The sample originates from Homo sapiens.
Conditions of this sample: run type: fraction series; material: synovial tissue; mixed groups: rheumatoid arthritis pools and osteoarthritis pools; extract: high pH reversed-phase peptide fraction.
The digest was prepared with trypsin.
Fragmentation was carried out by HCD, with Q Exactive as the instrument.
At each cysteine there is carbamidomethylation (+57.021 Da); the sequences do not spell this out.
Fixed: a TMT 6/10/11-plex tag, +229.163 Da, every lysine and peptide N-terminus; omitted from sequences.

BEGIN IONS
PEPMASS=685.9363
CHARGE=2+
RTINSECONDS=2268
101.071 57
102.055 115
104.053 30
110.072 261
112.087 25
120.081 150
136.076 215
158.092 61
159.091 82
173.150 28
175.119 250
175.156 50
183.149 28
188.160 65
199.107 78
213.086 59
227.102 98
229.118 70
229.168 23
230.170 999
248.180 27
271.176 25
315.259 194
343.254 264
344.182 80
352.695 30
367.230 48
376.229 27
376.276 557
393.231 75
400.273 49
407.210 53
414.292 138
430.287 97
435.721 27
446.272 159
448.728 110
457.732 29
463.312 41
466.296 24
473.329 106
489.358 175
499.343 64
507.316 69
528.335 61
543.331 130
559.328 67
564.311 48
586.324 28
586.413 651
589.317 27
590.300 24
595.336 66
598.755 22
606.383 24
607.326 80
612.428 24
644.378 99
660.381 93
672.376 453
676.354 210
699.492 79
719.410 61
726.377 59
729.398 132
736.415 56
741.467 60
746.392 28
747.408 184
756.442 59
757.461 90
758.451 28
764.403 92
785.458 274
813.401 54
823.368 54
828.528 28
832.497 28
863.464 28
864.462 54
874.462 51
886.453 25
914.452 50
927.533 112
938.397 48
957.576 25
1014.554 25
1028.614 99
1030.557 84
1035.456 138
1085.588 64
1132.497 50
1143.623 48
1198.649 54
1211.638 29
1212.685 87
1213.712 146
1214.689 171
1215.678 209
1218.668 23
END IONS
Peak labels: 376.28 = y1 +K; 489.36 = y2 +L; 586.41 = y3 +P; 699.49 = y4 +I; 828.53 = y5 +E; 957.58 = y6 +E; 1028.61 = y7 +A; 343.25 = b1 +L; 414.29 = b2 +A; 543.33 = b3 +E; 672.38 = b4 +E; 785.46 = b5 +I; 315.26 = a1; 644.38 = a4; 757.46 = a5; 102.06 = immonium E; 230.17 = cleaved tag
Sequence: LAEEIPLK
Reliability: very high, 99%
Precursor mass error: -0.4 ppm
Bonds covered: 7 of 7
Species: Homo sapiens
Neutral mass: 1369.858 Da
Probable second peptide in the scan: YLEEVMK, 2+, precursor 685.39. Ions: 507.32 = y2; 606.38 = y3; 764.40 = b4; 863.46 = b5; 864.46 = y5